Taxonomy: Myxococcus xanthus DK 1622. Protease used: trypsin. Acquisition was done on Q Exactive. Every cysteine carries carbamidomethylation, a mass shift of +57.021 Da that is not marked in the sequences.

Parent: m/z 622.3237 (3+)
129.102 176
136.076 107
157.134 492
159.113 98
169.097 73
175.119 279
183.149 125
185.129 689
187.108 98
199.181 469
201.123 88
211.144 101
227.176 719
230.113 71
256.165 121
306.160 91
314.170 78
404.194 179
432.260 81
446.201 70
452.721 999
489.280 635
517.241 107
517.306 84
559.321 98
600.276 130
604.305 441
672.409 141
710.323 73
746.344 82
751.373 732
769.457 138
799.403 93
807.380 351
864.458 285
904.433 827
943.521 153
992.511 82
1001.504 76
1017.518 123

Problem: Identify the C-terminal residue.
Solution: R = arginine.

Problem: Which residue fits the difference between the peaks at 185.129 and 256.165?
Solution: With a residue mass of 71.037, alanine (A) matches the gap of 71.036.

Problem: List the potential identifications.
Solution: ALAPSGGFATQIFN[Deamidated]GGSLR, probability 99%

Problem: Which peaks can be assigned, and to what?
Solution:
- 175.119: y1
- 432.260: y4
- 489.280: y5
- 604.305: y6
- 751.373: y7
- 864.458: y8
- 992.511: y9
- 185.129: b2
- 256.165: b3
- 1001.504: b11
- 157.134: a2
- 446.201: internal-PSGGF
- 517.241: internal-PSGGFA